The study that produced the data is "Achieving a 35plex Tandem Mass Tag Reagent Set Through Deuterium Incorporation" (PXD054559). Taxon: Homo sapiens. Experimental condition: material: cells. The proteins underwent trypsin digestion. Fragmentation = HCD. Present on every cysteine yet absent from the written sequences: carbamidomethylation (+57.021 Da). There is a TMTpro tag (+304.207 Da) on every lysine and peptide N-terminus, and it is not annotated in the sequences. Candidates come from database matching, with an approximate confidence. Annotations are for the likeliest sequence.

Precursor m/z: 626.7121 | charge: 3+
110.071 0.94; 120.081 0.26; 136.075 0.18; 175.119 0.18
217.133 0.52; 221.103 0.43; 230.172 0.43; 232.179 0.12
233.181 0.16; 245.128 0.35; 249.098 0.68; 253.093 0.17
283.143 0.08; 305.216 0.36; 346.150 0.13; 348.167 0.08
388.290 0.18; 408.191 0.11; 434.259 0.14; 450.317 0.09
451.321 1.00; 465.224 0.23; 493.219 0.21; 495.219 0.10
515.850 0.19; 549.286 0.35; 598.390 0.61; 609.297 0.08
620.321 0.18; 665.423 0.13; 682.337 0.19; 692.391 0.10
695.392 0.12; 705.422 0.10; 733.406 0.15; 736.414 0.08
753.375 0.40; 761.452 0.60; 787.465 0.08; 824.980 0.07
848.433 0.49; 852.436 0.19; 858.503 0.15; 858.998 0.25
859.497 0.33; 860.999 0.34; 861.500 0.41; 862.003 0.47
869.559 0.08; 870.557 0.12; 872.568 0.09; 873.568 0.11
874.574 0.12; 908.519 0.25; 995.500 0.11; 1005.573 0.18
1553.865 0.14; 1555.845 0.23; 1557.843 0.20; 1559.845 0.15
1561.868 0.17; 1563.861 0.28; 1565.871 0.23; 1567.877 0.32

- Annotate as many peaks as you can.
  451.321 y1 +K, 515.850 y3^2+ +FK, 665.423 y6^2+ +ALD, 434.259 b1 +E, 549.286 b2 +D, 620.321 b3 +A, 733.406 b4 +L, 848.433 b5 +D, 995.500 b6 +F, 120.081 imm F, 305.216 whole tag

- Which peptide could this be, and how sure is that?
  EDALDFKK, 0.99